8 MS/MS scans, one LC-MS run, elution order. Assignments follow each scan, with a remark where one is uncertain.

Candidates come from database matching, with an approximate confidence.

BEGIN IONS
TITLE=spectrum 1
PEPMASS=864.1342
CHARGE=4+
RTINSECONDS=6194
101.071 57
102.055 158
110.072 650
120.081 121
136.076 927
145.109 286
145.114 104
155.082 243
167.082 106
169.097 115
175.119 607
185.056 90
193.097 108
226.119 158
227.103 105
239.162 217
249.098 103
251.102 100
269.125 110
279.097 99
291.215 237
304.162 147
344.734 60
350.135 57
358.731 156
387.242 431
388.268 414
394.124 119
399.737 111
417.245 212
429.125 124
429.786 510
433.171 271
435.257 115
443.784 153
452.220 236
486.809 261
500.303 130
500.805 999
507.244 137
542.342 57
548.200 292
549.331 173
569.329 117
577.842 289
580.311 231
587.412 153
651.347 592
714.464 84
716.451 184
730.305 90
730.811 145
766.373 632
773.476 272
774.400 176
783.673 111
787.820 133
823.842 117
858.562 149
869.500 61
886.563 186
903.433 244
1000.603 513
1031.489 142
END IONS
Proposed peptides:
* [+144.1021]-GLK[+144.1021]EGINPGYDDYADS[+79.9663]DEDQHDAYLER | probable
Modifications: an iTRAQ 4-plex tag on the N-terminus, an iTRAQ 4-plex tag on K3 and phosphorylation on S16 | Elemental formula: C139[13C]6H214N37[15N]2O57P | Measured neutral mass: 3452.508 Da
Ion assignments:
m/z 175.119: y1
m/z 304.162: y2
m/z 417.245: y3
m/z 580.311: y4
m/z 651.347: y5
m/z 766.373: y6
m/z 903.433: y7
m/z 452.220: y7²⁺
m/z 1031.489: y8
m/z 587.412: b3
m/z 716.451: b4
m/z 358.731: b4²⁺
m/z 773.476: b5
m/z 387.242: b5²⁺
m/z 886.563: b6
m/z 443.784: b6²⁺
m/z 1000.603: b7
m/z 500.805: b7²⁺
m/z 549.331: b8²⁺
m/z 577.842: b9²⁺
m/z 774.400: b12²⁺
m/z 507.244: y8-H2O²⁺
m/z 730.305: y12-H3PO4²⁺
m/z 787.820: y13-H3PO4²⁺
m/z 569.329: b9-NH3²⁺
m/z 858.562: a6
m/z 155.082: internal PG
m/z 251.102: internal YD-CO
m/z 269.125: internal NPG
m/z 279.097: internal YD
m/z 350.135: internal DYA
m/z 394.124: internal YDD
m/z 433.171: internal PGYD
m/z 548.200: internal PGYDD
m/z 101.071: Q immonium
m/z 102.055: E immonium
m/z 110.072: H immonium
m/z 136.076: Y immonium
m/z 145.109: intact tag
m/z 730.811: y12-H3PO4²⁺+i

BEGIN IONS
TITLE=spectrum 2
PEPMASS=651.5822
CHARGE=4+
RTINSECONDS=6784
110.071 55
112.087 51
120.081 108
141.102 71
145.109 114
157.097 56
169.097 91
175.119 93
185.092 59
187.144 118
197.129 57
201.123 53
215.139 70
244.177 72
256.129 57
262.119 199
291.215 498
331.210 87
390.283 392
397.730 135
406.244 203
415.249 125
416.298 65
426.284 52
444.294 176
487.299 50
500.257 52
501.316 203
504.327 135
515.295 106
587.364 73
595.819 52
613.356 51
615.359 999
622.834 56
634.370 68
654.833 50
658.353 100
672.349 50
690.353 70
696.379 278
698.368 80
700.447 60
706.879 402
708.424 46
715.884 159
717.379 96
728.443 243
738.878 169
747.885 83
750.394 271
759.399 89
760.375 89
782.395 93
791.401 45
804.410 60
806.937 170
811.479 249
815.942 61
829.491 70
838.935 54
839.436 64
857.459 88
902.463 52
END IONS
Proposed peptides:
* [+144.1021]-VSIGNITLSPAVSRHS[+79.9663]PVQM[+15.9949]NR | favoured
* [+144.1021]-VSIGNITLSPAVS[+79.9663]RHSPVQM[+15.9949]NR | outside chance
The peaks do not settle the modification site.
Measured neutral mass: 2602.300 Da
Ion assignments, taking the likeliest candidate:
m/z 175.119: y1
m/z 760.375: y6
m/z 244.177: b1
m/z 331.210: b2
m/z 444.294: b3
m/z 501.316: b4
m/z 615.359: b5
m/z 728.443: b6
m/z 829.491: b7
m/z 500.257: y4-CH4SO
m/z 696.379: y6-CH4SO
m/z 654.833: y11-H3PO4²⁺
m/z 690.353: y12-H3PO4²⁺
m/z 738.878: y13-H3PO4²⁺
m/z 782.395: y14-H3PO4²⁺
m/z 838.935: y15-H3PO4²⁺
m/z 426.284: b3-H2O
m/z 811.479: b7-H2O
m/z 416.298: a3
m/z 587.364: a5
m/z 700.447: a6
m/z 256.129: internal SPA
m/z 110.071: H immonium
m/z 112.087: R-NH3 immonium
m/z 145.109: intact tag
m/z 839.436: y15-H3PO4²⁺+i

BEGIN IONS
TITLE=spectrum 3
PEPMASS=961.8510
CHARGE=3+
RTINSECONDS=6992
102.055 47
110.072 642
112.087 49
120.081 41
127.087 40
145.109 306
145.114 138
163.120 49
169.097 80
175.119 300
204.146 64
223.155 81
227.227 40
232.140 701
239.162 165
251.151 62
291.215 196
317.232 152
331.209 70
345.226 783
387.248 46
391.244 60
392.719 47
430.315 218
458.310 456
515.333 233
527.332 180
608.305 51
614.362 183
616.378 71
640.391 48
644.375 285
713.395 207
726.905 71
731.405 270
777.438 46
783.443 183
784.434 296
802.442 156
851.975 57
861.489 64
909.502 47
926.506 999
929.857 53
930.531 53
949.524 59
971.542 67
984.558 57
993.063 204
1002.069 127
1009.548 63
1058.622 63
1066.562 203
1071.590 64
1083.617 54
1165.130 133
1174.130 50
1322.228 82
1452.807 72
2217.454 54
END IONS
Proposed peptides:
* [+144.1021]-SLLGESAPALHLNK[+144.1021]GT[+79.9663]PSQSPVVGR | secure
Modifications: an iTRAQ 4-plex tag on the N-terminus, an iTRAQ 4-plex tag on K14 and phosphorylation on T16 | Elemental formula: C117[13C]6H208N35[15N]2O40P | Measured neutral mass: 2882.531 Da
Ion assignments:
m/z 175.119: y1
m/z 331.209: y3
m/z 527.332: y5
m/z 614.362: y6
m/z 926.506: y9
m/z 232.140: b1
m/z 345.226: b2
m/z 458.310: b3
m/z 515.333: b4
m/z 644.375: b5
m/z 731.405: b6
m/z 802.442: b7
m/z 1083.617: b10
m/z 1009.548: y10-H3PO4
m/z 1066.562: y11-H3PO4
m/z 1452.807: y13-H3PO4
m/z 726.905: y13-H3PO4²⁺
m/z 783.443: y14-H3PO4²⁺
m/z 1071.590: y20-H3PO4²⁺
m/z 713.395: b6-H2O
m/z 784.434: b7-H2O
m/z 930.531: b16-H3PO4²⁺
m/z 204.146: a1
m/z 317.232: a2
m/z 430.315: a3
m/z 616.378: a5
m/z 169.097: internal AP
m/z 223.155: internal LH-CO
m/z 251.151: internal LH
m/z 387.248: internal NK[+144.1021]
m/z 102.055: E immonium
m/z 110.072: H immonium
m/z 112.087: R-NH3 immonium
m/z 145.109: intact tag

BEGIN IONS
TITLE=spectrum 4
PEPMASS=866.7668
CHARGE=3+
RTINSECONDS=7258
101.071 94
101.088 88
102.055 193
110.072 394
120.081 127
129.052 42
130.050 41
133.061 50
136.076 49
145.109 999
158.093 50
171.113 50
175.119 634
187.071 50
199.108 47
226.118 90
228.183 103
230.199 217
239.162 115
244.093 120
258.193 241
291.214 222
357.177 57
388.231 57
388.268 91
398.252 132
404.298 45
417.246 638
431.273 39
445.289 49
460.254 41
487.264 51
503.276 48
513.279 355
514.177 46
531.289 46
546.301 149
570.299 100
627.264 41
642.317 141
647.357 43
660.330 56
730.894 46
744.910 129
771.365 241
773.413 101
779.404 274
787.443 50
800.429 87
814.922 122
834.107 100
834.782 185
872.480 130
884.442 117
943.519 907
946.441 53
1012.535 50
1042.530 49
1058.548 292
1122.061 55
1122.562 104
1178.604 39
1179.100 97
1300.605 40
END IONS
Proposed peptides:
* [+144.1021]-IAS[+79.9663]DEEIQGTK[+144.1021]DAVIQDLER | secure
Modifications: an iTRAQ 4-plex tag on the N-terminus, phosphorylation on S3 and an iTRAQ 4-plex tag on K11 | Elemental formula: C101[13C]6H181N28[15N]2O42P | Measured neutral mass: 2597.279 Da
Ion assignments:
m/z 175.119: y1
m/z 417.246: y3
m/z 660.330: y5
m/z 773.413: y6
m/z 872.480: y7
m/z 943.519: y8
m/z 1058.548: y9
m/z 744.910: y12²⁺
m/z 258.193: b1
m/z 158.093: y1-NH3
m/z 800.429: y13-NH3²⁺
m/z 1122.061: y19-H3PO4²⁺
m/z 398.252: b3-H3PO4
m/z 513.279: b4-H3PO4
m/z 642.317: b5-H3PO4
m/z 771.365: b6-H3PO4
m/z 884.442: b7-H3PO4
m/z 779.404: b12-H3PO4²⁺
m/z 814.922: b13-H3PO4²⁺
m/z 1042.530: b17-H3PO4²⁺
m/z 230.199: a1
m/z 834.107: parent-H3PO4³⁺
m/z 171.113: internal AV
m/z 187.071: internal DA
m/z 244.093: internal QD
m/z 357.177: internal IQD
m/z 388.231: internal K[+144.1021]D
m/z 431.273: internal GTK[+144.1021]
m/z 546.301: internal GTK[+144.1021]D
m/z 101.071: Q immonium
m/z 102.055: E immonium
m/z 145.109: intact tag
m/z 1122.562: y19-H3PO4²⁺+i

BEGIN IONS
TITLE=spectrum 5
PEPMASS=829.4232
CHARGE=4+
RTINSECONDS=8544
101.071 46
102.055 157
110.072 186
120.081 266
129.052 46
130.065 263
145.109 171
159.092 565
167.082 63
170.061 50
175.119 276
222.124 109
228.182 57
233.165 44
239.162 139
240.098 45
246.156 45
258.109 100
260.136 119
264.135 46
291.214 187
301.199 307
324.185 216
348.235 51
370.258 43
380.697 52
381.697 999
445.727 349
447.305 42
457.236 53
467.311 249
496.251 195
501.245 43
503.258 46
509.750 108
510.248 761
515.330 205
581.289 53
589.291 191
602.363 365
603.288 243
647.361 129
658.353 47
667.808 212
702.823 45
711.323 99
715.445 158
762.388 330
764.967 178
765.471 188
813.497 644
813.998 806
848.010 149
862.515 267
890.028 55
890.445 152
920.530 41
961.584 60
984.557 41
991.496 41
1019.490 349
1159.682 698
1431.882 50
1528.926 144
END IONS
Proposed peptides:
* [+144.1021]-DK[+144.1021]DDQEWESTS[+79.9663]PPK[+144.1021]PTVFISGVIAR | probable
Modifications: an iTRAQ 4-plex tag on the N-terminus, an iTRAQ 4-plex tag on K2, phosphorylation on S11 and an iTRAQ 4-plex tag on K14 | Elemental formula: C136[13C]9H229N35[15N]3O48P | Measured neutral mass: 3313.664 Da
Ion assignments:
m/z 175.119: y1
m/z 246.156: y2
m/z 515.330: y5
m/z 602.363: y6
m/z 715.445: y7
m/z 862.515: y8
m/z 961.584: y9
m/z 1159.682: y11
m/z 1431.882: y12
m/z 1528.926: y13
m/z 764.967: y13²⁺
m/z 813.497: y14²⁺
m/z 260.136: b1
m/z 647.361: b3
m/z 324.185: b3²⁺
m/z 762.388: b4
m/z 381.697: b4²⁺
m/z 890.445: b5
m/z 445.727: b5²⁺
m/z 1019.490: b6
m/z 510.248: b6²⁺
m/z 603.288: b7²⁺
m/z 667.808: b8²⁺
m/z 711.323: b9²⁺
m/z 848.010: y15-H3PO4²⁺
m/z 501.245: b6-H2O²⁺
m/z 991.496: a6
m/z 240.098: internal QE-H2O
m/z 258.109: internal QE
m/z 370.258: internal PK[+144.1021]
m/z 467.311: internal PPK[+144.1021]
m/z 503.258: internal K[+144.1021]DD
m/z 101.071: Q immonium
m/z 102.055: E immonium
m/z 120.081: F immonium
m/z 159.092: W immonium
m/z 145.109: intact tag
m/z 765.471: y13²⁺+i
m/z 813.998: y14²⁺+i

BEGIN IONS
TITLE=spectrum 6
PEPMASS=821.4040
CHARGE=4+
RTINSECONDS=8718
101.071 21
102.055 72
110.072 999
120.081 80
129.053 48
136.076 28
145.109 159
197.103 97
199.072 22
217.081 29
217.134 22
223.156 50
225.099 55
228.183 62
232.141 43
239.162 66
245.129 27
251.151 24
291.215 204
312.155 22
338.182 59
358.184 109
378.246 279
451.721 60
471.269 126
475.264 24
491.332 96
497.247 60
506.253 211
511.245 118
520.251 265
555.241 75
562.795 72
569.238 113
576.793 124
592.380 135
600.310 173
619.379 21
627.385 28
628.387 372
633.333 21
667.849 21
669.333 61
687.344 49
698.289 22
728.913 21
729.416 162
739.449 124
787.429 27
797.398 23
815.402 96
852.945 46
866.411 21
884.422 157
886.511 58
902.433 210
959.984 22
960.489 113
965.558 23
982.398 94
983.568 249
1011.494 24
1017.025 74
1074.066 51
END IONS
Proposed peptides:
* [+144.1021]-SGS[+79.9663]LESQSHLLSEMDSDK[+144.1021]PFFTLSK[+144.1021] | probable
Modifications: an iTRAQ 4-plex tag on the N-terminus, phosphorylation on S3, an iTRAQ 4-plex tag on K18 and an iTRAQ 4-plex tag on K25 | Elemental formula: C132[13C]9H225N33[15N]3O49PS | Measured neutral mass: 3281.587 Da
Ion assignments:
m/z 291.215: y1
m/z 378.246: y2
m/z 491.332: y3
m/z 592.380: y4
m/z 739.449: y5
m/z 886.511: y6
m/z 983.568: y7
m/z 628.387: y8²⁺
m/z 729.416: y10²⁺
m/z 960.489: y14²⁺
m/z 1017.025: y15²⁺
m/z 232.141: b1
m/z 698.289: b5
m/z 965.558: y7-H2O
m/z 619.379: y8-H2O²⁺
m/z 358.184: b3-H3PO4
m/z 471.269: b4-H3PO4
m/z 600.310: b5-H3PO4
m/z 687.344: b6-H3PO4
m/z 815.402: b7-H3PO4
m/z 902.433: b8-H3PO4
m/z 982.398: b8-H2O
m/z 520.251: b9-H3PO4²⁺
m/z 576.793: b10-H3PO4²⁺
m/z 633.333: b11-H3PO4²⁺
m/z 197.103: internal SH-CO
m/z 199.072: internal ES-H2O
m/z 217.081: internal ES
m/z 217.134: internal PF-CO
m/z 223.156: internal HL-CO
m/z 225.099: internal SH
m/z 245.129: internal PF
m/z 251.151: internal HL
m/z 338.182: internal SHL
m/z 475.264: internal SDK[+144.1021]
m/z 101.071: Q immonium
m/z 102.055: E immonium
m/z 110.072: H immonium
m/z 120.081: F immonium
m/z 145.109: intact tag

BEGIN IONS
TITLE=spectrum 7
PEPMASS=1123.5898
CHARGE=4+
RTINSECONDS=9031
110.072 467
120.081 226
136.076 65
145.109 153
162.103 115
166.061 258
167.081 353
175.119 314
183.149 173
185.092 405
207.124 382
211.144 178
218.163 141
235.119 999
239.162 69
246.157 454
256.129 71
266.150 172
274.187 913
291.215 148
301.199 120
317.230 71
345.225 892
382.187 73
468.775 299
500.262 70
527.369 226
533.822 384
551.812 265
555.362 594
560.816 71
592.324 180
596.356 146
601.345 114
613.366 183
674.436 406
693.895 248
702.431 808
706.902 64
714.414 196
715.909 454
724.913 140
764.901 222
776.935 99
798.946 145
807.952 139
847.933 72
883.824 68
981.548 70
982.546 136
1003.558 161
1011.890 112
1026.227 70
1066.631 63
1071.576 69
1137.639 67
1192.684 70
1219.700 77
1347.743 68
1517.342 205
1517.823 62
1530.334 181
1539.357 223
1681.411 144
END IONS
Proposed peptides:
* [+144.1021]-TVPLFPHPSVPSLS[+79.9663]PTESK[+144.1021]PALQPSPPTS[+79.9663]PVRTPLEVR | outside chance
* [+144.1021]-TVPLFPHPSVPSLSPTESK[+144.1021]PALQPS[+79.9663]PPTS[+79.9663]PVRTPLEVR | outside chance
* [+144.1021]-TVPLFPHPS[+79.9663]VPSLSPTESK[+144.1021]PALQPSPPTS[+79.9663]PVRTPLEVR | outside chance
* [+144.1021]-TVPLFPHPSVPS[+79.9663]LSPTESK[+144.1021]PALQPSPPTS[+79.9663]PVRTPLEVR | outside chance
The peaks do not settle the modification site.
Measured neutral mass: 4490.330 Da
Ion assignments, taking the likeliest candidate:
m/z 175.119: y1
m/z 274.187: y2
m/z 613.366: y5
m/z 714.414: y6
m/z 1066.631: y9
m/z 533.822: y9²⁺
m/z 764.901: y13²⁺
m/z 246.157: b1
m/z 345.225: b2
m/z 555.362: b4
m/z 702.431: b5
m/z 468.775: b7²⁺
m/z 560.816: b9²⁺
m/z 1219.700: b10
m/z 715.909: y13-H3PO4²⁺
m/z 807.952: y15-H3PO4²⁺
m/z 847.933: y15-H2O²⁺
m/z 551.812: b9-H2O²⁺
m/z 601.345: b10-H2O²⁺
m/z 1530.334: b27-H3PO4²⁺
m/z 218.163: a1
m/z 317.230: a2
m/z 527.369: a4
m/z 674.436: a5
m/z 167.081: internal PS-H2O
m/z 183.149: internal PL-CO
m/z 185.092: internal PS
m/z 207.124: internal PH-CO
m/z 211.144: internal PL
m/z 235.119: internal PH
m/z 382.187: internal FPH
m/z 592.324: internal PLFPH
m/z 110.072: H immonium
m/z 120.081: F immonium
m/z 145.109: intact tag

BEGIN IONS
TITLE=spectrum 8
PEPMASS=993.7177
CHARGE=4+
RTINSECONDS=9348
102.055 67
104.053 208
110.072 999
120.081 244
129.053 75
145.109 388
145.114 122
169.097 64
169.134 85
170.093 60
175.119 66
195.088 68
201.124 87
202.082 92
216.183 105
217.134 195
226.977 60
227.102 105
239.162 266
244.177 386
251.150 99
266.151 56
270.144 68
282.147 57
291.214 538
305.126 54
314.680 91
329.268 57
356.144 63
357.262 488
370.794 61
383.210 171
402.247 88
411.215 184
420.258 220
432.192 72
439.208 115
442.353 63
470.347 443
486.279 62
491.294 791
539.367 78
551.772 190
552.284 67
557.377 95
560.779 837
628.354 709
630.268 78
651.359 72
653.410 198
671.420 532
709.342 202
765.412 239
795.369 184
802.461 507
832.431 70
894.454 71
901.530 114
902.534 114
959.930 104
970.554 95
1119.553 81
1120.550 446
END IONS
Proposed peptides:
* [+144.1021]-VILSNMVSISSEPFGHLVDDGDIS[+79.9663]DPEEHHAEK[+144.1021] | probable
Modifications: an iTRAQ 4-plex tag on the N-terminus, phosphorylation on S24 and an iTRAQ 4-plex tag on K33 | Elemental formula: C163[13C]6H264N43[15N]2O61PS | Measured neutral mass: 3970.842 Da
Ion assignments:
m/z 291.214: y1
m/z 420.258: y2
m/z 491.294: y3
m/z 628.354: y4
m/z 314.680: y4²⁺
m/z 765.412: y5
m/z 383.210: y5²⁺
m/z 894.454: y6
m/z 1120.550: y8
m/z 560.779: y8²⁺
m/z 244.177: b1
m/z 357.262: b2
m/z 470.347: b3
m/z 557.377: b4
m/z 671.420: b5
m/z 802.461: b6
m/z 901.530: b7
m/z 402.247: y2-H2O
m/z 551.772: y8-H2O²⁺
m/z 709.342: y11-H3PO4²⁺
m/z 795.369: y13-H3PO4²⁺
m/z 959.930: y16-H3PO4²⁺
m/z 539.367: b4-H2O
m/z 653.410: b5-H2O
m/z 970.554: b8-H2O
m/z 216.183: a1
m/z 329.268: a2
m/z 442.353: a3
m/z 195.088: internal GH
m/z 201.124: internal LS
m/z 202.082: internal SN
m/z 227.102: internal EP
m/z 251.150: internal HL
m/z 356.144: internal PEE
m/z 432.192: internal SNMV
m/z 439.208: internal PFGH
m/z 651.359: internal PFGHLV
m/z 102.055: E immonium
m/z 104.053: M immonium
m/z 110.072: H immonium
m/z 120.081: F immonium
m/z 145.109: intact tag
m/z 902.534: b7+i

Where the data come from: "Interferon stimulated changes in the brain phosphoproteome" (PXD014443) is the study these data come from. The material is from Mus musculus. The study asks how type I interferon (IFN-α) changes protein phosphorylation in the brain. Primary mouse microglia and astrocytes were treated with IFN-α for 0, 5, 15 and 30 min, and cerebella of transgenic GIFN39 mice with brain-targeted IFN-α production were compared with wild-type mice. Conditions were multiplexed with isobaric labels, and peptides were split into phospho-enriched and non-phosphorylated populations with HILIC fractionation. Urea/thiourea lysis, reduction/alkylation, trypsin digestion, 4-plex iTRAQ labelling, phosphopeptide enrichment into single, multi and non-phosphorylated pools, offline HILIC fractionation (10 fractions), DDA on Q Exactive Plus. Sample details: material: primary astrocytes; extract: singly phosphorylated peptides; fraction: 2. Protease: trypsin.